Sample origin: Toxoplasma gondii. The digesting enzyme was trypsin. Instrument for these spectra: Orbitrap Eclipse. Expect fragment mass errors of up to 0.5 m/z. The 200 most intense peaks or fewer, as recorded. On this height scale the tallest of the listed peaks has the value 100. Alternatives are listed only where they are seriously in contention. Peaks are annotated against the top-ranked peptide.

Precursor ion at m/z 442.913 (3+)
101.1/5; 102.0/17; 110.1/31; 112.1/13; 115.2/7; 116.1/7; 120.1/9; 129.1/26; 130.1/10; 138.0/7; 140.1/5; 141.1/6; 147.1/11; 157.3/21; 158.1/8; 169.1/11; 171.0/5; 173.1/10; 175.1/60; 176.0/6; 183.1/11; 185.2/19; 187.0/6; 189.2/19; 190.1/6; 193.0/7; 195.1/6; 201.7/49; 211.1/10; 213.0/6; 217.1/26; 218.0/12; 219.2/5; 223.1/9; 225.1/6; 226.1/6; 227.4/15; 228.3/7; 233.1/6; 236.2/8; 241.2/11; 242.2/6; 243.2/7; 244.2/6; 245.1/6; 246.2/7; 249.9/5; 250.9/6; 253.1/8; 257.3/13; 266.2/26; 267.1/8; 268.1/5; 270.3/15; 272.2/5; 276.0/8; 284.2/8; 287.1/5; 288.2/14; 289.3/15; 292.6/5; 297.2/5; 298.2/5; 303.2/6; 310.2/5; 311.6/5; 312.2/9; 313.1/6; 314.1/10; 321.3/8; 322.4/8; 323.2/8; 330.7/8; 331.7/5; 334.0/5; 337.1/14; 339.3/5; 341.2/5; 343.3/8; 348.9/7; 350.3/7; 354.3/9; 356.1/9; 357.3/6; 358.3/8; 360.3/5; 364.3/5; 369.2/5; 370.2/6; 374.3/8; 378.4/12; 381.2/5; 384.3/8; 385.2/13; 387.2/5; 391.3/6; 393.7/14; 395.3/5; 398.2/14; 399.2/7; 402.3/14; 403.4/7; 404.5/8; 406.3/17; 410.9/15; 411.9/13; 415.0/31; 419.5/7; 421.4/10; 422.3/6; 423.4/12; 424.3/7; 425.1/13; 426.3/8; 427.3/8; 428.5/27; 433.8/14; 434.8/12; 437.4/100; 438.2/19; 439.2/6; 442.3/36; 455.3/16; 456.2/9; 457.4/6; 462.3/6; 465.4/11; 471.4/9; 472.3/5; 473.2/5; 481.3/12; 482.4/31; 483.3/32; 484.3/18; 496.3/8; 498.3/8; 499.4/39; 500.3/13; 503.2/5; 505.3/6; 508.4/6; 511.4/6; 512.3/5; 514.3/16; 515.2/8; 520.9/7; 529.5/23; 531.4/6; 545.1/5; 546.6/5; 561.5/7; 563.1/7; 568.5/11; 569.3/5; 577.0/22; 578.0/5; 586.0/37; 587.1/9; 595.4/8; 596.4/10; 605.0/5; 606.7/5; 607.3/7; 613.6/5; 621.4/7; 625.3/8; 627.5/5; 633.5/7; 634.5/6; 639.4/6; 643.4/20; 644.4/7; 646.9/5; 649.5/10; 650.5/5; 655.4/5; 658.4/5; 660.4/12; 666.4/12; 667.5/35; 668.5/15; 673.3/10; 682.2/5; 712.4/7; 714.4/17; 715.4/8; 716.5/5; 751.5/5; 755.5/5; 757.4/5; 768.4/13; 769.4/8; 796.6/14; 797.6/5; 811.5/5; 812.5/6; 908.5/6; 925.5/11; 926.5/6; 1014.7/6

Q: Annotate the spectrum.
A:
175.1 y1
402.3 y3
201.7 y3++
531.4 y4
660.4 y5
415.0 y7++
465.4 y8++
529.5 y9++
586.0 y10++
270.3 b2
398.2 b3
499.4 b4
596.4 b5
667.5 b6
796.6 b7
925.5 b8
481.3 b4-H2O
482.4 b4-NH3
129.1 a1
577.0 b10++ or y10-H2O++
437.4 parent-H2O+++
500.3 b4 iso1
668.5 b6 iso1
797.6 b7 iso1
926.5 b8 iso1

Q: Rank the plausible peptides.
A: RLQTPAEEARR
Conf.: 0.99

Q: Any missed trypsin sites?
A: 2 skipped, after R1 and R10.